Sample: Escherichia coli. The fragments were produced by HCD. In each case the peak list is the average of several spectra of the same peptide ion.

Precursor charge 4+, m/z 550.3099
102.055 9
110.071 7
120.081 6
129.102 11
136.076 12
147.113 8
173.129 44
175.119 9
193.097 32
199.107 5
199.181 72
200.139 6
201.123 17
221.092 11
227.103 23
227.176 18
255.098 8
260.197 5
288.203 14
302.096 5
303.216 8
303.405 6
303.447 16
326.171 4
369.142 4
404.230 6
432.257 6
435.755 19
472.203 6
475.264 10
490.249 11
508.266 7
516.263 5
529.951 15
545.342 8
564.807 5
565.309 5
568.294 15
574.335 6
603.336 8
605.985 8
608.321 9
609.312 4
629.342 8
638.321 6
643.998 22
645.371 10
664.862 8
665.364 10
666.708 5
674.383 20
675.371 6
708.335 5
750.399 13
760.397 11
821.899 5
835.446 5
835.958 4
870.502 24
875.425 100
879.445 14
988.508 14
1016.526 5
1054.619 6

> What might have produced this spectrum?
SIISKYSDHIALPVEIEKR - 99%

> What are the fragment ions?
y1 (175.119) | y2 (303.216) | y3 (432.257) | y4 (545.342) | y5 (674.383) | y7 (870.502) | y7^2 (435.755) | y9 (1054.619) | y14^2 (835.446) | y17^3 (666.708) | b2 (201.123) | b9^2 (516.263) | b11^2 (608.321) | b12^2 (664.862) | b18^3 (675.371) | a2 (173.129) | internal-PVE (326.171) | internal-PVEIE (568.294) | imm. E (102.055) | imm. H (110.071) | imm. Y (136.076) | b12^2 iso1 (665.364) | y14^2 iso1 (835.958)

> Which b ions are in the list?
b2, b9, b11, b12 and b18.

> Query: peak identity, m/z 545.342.
Peak at m/z 545.342, assigned y4: the last 4 residues (IEKR), charge 1+.

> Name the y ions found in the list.
y1, y2, y3, y4, y5, y7, y9, y14 and y17.

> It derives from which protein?
Chaperone protein HtpG (htpG, P0A6Z3), residues 195 to 213.